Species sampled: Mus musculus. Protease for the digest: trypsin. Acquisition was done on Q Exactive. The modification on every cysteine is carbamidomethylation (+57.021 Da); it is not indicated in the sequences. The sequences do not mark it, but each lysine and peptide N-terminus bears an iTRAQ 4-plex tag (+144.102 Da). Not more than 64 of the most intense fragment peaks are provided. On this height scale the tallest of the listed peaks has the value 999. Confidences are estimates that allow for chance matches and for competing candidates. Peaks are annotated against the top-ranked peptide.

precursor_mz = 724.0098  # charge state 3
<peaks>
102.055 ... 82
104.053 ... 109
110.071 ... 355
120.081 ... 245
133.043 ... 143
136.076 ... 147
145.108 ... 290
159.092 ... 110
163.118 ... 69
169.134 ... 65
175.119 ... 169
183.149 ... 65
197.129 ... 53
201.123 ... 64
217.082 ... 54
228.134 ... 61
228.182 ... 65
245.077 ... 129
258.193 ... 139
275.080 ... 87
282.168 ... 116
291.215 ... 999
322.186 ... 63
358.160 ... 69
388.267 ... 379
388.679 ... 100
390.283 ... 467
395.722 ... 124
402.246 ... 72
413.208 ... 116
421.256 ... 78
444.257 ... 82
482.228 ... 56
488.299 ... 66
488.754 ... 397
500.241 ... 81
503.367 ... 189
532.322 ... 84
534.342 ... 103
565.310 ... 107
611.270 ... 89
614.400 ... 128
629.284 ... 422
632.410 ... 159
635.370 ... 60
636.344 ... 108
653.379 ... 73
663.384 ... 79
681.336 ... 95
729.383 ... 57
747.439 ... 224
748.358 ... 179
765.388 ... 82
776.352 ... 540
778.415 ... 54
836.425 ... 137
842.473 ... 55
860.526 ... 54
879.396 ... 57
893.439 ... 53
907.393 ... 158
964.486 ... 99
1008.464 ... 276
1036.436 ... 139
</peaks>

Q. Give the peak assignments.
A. 291.22 (y1); 390.28 (y2); 503.37 (y3); 632.41 (y4); 747.44 (y5); 860.53 (y6); 282.17 (b1); 413.21 (b2); 500.24 (b3); 629.28 (b4); 776.35 (b5); 388.68 (b5^2); 907.39 (b6); 1036.44 (b7); 614.40 (y4-H2O); 482.23 (b3-H2O); 611.27 (b4-H2O); 748.36 (a5); 879.40 (a6); 217.08 (internal SE); 228.13 (internal NL); 245.08 (internal DE); 275.08 (internal CN); 358.16 (internal LDE); 102.06 (imm E); 104.05 (imm M); 110.07 (imm H); 120.08 (imm F); 133.04 (imm C(cam)); 145.11 (intact tag)

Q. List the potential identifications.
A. HMSEFMECNLDELVK 99%

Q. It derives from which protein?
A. Proteasome subunit alpha type-1 (Psma1, Q9R1P4), residues 175 to 189.

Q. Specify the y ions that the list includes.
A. y1, y2, y3, y4, y5 and y6.

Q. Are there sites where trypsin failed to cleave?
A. None.